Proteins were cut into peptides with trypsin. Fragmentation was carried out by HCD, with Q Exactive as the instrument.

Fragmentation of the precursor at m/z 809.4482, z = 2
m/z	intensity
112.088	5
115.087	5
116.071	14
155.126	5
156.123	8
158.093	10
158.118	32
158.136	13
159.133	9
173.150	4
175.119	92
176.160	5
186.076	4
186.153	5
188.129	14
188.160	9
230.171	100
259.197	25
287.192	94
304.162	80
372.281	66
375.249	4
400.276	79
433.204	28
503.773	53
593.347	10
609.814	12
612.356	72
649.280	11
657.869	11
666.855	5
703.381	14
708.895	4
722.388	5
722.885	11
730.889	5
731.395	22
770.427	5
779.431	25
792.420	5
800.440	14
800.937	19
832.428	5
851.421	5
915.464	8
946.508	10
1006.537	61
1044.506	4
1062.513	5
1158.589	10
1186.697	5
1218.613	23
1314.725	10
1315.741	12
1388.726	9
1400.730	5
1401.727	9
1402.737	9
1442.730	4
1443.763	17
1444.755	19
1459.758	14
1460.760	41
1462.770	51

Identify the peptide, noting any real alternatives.
[TMT6plex]-GLPDK[TMT6plex]SEEER (prob. 0.99)

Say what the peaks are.
230.17: cleaved tag
287.19: b1
175.12: y1
304.16: y2
400.28: b2
612.36: b4
372.28: a2
1006.54: y6
503.77: y6++
433.20: y3
259.20: a1
1218.61: y8
1444.76: b9 iso1
800.94: prec-NH3++
1443.76: b9
800.44: prec-H2O++
703.38: internal K[TMT6plex]SEE
609.81: y8++
657.87: b8++
649.28: y5
1314.73: b8
158.09: y1-NH3
593.35: b7++
915.46: internal PDK[TMT6plex]SEE
112.09: imm. R-NH3
722.39: b9++

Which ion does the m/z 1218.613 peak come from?
m/z 1218.613 is assigned as y8, that is, the last 8 residues (PDKSEEER), charge 1+.

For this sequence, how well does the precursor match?
Calculated m/z: 809.4460; error: +2.7 ppm.

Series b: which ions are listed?
b1, b2, b4, b7, b8 and b9.

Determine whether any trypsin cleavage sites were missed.
Missed cleavage count: 1; located after K5.